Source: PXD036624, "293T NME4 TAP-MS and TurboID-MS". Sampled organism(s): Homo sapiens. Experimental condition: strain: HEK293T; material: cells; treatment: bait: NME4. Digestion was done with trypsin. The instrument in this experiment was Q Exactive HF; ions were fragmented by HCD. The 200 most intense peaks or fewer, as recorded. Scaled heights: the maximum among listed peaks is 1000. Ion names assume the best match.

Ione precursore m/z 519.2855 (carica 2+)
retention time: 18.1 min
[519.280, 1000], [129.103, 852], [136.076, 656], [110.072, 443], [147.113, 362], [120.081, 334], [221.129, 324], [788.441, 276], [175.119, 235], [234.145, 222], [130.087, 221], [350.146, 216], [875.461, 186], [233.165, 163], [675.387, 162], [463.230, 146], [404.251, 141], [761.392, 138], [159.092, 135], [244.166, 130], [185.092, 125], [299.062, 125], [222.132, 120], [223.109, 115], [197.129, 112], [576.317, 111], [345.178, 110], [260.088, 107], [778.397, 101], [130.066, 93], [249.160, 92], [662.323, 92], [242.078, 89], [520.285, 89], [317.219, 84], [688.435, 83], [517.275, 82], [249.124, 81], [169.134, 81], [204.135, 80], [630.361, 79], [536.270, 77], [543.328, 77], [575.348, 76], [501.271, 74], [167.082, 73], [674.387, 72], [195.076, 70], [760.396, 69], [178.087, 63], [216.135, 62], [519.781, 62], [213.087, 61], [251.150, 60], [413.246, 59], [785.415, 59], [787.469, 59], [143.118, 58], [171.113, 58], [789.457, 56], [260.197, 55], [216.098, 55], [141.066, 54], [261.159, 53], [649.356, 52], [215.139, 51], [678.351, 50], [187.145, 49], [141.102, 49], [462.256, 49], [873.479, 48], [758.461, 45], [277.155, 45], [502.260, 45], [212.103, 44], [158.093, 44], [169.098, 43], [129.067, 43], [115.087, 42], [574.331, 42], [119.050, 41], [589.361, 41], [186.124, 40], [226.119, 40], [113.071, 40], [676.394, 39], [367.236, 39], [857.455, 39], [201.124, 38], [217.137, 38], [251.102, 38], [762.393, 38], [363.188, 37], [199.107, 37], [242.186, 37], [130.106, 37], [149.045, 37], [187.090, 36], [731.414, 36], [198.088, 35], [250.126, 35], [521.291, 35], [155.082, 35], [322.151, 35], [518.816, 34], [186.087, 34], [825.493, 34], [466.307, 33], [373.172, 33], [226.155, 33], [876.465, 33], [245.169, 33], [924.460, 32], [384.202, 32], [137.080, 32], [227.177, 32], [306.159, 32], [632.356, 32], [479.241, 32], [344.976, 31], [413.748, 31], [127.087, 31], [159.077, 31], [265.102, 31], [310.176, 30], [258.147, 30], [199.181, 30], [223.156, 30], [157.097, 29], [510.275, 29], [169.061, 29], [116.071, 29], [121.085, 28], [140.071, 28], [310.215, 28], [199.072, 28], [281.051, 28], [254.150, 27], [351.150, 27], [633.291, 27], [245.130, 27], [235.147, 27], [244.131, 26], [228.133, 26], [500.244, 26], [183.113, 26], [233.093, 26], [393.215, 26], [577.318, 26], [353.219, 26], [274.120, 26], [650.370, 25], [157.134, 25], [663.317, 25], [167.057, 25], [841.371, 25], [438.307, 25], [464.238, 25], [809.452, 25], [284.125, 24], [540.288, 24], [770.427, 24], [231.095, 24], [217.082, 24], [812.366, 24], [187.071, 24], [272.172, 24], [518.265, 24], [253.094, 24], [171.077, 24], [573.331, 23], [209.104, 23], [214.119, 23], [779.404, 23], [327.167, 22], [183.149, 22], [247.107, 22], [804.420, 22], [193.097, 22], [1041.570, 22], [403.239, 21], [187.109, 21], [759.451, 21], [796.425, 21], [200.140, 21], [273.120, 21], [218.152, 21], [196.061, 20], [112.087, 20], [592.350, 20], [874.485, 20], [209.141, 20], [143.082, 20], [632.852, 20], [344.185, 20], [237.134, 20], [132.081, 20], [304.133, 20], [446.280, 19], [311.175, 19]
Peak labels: 147.113 = y1, 234.145 = y2, 363.188 = y3, 462.256 = y4, 575.348 = y5, 688.435 = y6, 825.493 = y7, 413.246 = y7^2+, 213.087 = b2, 350.146 = b3, 463.230 = b4, 576.317 = b5, 675.387 = b6, 804.420 = b7, 129.103 = y1-H2O, 130.087 = y1-NH3, 216.135 = y2-H2O, 345.178 = y3-H2O, 195.076 = b2-H2O, 185.092 = a2, 322.151 = a3, 510.275 = p-H2O^2+, 110.072 = imm. H, 130.106 = y1-H2O iso1, 235.147 = y2 iso1, 351.150 = b3 iso1, 413.748 = y7^2+ iso1, 577.318 = b5 iso1, 676.394 = b6 iso1
Suggested sequence: [Delta:H(2)C(2)]-DAHLLVESK
Probability: 85%
Modified residues: an acetaldehyde adduct on the N-terminus
Calculated monoisotopic mass: 1036.5553 Da
Mass error: +1.1 ppm
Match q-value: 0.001
Protein match: Leucine-rich PPR motif-containing protein, mitochondrial (LRPPRC, P42704)
Measured neutral mass: 1036.556 Da
Order taken from the database: D1-A2